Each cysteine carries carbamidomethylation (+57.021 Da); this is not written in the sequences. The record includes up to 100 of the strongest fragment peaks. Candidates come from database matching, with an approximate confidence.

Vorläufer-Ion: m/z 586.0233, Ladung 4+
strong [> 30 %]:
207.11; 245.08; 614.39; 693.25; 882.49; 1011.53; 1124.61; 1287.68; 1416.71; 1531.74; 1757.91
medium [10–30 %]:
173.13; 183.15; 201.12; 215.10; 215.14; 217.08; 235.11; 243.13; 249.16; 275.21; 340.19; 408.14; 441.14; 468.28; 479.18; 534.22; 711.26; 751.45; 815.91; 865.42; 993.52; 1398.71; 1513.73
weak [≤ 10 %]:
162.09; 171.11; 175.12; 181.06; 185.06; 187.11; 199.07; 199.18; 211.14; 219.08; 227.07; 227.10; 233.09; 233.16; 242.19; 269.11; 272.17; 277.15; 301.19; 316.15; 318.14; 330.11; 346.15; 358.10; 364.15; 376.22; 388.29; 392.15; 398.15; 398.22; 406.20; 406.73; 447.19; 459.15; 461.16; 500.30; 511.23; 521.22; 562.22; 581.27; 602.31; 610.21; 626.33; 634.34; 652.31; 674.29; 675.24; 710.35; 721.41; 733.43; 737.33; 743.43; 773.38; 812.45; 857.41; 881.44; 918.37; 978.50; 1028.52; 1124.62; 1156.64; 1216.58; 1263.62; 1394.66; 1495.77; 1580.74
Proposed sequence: SFEDMTVDEYLEMHPELKK
Reliability: firm, 99%
Mods: none
Formula: C103H157N23O35S2
Theoretical neutral mass: 2340.0654 Da
Precursor mass error: -0.6 ppm
Protein match: ATP synthase subunit d, mitochondrial (NEMVEDRAFT_v1g191692, A7SNG9)
Position in protein: 127-145
Taxon: Nematostella vectensis
Measured neutral mass: 2340.064 Da
Marked peaks:
| m/z | ion |
|---|---|
| 275.21 | y2+ |
| 388.29 | y3+ |
| 614.39 | y5+ |
| 751.45 | y6+ |
| 376.22 | y6++ |
| 882.49 | y7+ |
| 1011.53 | y8+ |
| 1124.61 | y9+ |
| 1287.68 | y10+ |
| 1416.71 | y11+ |
| 1531.74 | y12+ |
| 815.91 | y13++ |
| 235.11 | b2+ |
| 364.15 | b3+ |
| 479.18 | b4+ |
| 610.21 | b5+ |
| 711.26 | b6+ |
| 733.43 | y6-H2O+ |
| 993.52 | y8-H2O+ |
| 1398.71 | y11-H2O+ |
| 1513.73 | y12-H2O+ |
| 461.16 | b4-H2O+ |
| 693.25 | b6-H2O+ |
| 207.11 | a2+ |
| 173.13 | internal TV-CO |
| 187.11 | internal VD-CO |
| 201.12 | internal TV |
| 215.10 | internal VD |
| 215.14 | internal LE-CO |
| 217.08 | internal ED-CO |
| 227.07 | internal ED-H2O |
| 227.10 | internal PE |
| 233.09 | internal MT |
| 242.19 | internal LK |
| 243.13 | internal LE |
| 245.08 | internal ED |
| 249.16 | internal YL-CO |
| 269.11 | internal MH |
| 277.15 | internal YL |
| 316.15 | internal TVD |
| 340.19 | internal PEL |
| 392.15 | internal FED |
| 398.15 | internal EMH |
| 406.20 | internal EYL |
| 408.14 | internal DEY |
| 447.19 | internal DMTV |
| 468.28 | internal PELK |
| 511.23 | internal LEMH |
| 521.22 | internal DEYL |

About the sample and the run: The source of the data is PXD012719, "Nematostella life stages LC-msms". Sampled organism(s): Nematostella vectensis. Enzymatic digestion was performed using trypsin. Data were collected on Q Exactive. Processing: isotope clusters collapsed and converted to charge 1; other peaks left as measured.